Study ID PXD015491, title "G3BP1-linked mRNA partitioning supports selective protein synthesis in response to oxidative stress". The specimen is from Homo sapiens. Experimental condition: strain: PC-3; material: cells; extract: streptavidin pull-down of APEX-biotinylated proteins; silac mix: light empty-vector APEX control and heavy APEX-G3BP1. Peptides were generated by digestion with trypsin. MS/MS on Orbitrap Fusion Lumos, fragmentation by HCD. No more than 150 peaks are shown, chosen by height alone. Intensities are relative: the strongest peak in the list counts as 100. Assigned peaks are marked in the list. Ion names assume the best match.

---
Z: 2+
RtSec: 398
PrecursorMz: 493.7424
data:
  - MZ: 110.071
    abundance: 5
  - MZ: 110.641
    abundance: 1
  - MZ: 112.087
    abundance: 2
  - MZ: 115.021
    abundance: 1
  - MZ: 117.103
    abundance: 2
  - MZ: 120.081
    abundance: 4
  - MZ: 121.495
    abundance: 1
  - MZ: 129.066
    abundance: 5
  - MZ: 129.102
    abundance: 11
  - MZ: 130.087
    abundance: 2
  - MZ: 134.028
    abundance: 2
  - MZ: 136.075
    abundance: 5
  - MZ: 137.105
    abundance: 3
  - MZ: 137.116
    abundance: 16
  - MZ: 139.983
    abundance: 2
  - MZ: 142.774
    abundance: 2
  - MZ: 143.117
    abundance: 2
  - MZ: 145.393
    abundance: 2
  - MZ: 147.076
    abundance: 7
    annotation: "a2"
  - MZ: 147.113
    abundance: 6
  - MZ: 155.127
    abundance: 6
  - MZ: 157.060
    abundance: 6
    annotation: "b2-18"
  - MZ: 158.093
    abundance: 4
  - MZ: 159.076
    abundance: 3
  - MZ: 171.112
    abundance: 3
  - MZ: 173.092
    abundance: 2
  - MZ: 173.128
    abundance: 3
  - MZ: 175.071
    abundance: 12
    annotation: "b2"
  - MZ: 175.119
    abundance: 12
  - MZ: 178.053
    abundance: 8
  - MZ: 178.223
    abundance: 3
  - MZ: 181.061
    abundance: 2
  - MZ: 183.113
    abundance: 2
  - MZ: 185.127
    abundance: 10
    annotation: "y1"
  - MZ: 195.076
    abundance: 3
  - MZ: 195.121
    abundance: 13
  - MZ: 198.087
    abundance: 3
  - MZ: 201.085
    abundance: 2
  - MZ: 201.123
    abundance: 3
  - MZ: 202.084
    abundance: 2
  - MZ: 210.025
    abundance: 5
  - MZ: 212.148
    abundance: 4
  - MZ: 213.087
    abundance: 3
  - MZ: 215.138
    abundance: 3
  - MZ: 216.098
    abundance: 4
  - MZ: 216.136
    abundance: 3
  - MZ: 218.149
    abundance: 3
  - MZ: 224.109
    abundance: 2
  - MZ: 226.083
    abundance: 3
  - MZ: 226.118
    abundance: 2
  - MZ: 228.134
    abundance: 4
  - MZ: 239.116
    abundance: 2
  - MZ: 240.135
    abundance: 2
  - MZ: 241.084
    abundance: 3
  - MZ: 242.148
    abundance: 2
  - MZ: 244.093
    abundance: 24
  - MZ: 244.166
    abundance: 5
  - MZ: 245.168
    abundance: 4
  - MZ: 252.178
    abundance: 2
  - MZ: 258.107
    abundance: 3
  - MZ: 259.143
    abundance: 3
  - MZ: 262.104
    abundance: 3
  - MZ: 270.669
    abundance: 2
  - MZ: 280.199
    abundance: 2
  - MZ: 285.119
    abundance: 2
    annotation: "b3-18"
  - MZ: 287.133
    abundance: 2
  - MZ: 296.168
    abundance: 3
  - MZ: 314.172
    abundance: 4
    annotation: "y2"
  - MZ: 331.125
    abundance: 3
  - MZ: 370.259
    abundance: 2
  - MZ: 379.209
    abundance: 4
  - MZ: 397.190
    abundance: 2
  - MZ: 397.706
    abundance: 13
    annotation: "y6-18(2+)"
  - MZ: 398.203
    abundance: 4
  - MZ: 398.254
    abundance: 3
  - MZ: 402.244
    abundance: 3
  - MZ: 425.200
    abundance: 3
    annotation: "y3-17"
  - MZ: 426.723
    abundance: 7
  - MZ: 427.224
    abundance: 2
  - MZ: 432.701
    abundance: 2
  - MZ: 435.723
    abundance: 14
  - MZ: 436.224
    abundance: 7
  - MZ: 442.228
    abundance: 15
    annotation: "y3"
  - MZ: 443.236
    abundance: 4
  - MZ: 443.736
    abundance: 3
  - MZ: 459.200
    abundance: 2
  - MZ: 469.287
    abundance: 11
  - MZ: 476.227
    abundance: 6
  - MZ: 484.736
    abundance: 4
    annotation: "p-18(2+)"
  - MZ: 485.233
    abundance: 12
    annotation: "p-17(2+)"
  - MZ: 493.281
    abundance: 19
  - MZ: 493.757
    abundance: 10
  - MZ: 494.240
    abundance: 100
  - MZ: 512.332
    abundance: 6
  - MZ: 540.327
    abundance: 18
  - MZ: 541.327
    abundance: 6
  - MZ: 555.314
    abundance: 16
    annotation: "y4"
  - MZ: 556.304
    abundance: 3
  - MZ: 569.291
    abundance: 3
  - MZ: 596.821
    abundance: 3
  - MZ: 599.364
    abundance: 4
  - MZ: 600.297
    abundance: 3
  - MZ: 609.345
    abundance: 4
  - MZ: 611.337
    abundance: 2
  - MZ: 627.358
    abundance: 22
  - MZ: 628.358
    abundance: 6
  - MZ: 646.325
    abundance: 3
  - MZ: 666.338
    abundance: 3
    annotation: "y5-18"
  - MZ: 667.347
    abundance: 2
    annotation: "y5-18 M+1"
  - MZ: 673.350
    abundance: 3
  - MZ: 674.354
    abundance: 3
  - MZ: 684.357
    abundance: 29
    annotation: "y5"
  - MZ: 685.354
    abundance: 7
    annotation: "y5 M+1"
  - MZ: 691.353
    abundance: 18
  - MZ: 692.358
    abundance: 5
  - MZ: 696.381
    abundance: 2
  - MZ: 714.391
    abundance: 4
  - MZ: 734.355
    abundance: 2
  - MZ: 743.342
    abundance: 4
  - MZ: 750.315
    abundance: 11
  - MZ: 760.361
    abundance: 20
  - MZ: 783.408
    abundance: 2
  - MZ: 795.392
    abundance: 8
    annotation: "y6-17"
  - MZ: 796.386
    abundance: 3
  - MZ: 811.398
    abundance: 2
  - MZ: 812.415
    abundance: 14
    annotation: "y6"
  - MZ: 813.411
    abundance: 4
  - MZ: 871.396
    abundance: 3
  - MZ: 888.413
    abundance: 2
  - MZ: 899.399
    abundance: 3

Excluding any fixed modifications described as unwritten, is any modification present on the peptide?
Yes. The peptide carries the following: a heavy SILAC label on R8.

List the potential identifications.
SSQEIQER(+10)
Certainty: 99%

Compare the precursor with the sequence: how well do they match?
-0.2 ppm, based on a calculated m/z of 493.7425.

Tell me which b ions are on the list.
b2.

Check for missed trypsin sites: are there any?
Missed cleavages: none.